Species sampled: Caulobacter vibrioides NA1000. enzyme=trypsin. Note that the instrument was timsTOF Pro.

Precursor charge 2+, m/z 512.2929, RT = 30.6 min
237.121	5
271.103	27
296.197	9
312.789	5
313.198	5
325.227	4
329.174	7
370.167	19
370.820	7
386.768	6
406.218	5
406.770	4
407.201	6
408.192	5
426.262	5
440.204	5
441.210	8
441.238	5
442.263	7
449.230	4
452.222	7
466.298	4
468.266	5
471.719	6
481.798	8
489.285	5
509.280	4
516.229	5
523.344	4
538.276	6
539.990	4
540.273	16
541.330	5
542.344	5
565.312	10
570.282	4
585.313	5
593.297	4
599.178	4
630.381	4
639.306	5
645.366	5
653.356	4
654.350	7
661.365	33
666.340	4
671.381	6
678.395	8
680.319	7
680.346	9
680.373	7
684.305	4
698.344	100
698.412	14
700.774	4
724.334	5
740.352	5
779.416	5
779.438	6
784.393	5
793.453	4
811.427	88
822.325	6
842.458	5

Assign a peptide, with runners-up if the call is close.
VILGTVAVHD - 99%

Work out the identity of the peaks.
- 271.103: y2
- 370.167: y3
- 406.218: y8++
- 441.210: y4
- 466.298: b5-H2O
- 540.273: y5
- 698.344: y7
- 811.427: y8

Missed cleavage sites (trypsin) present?
Missed cleavages: none.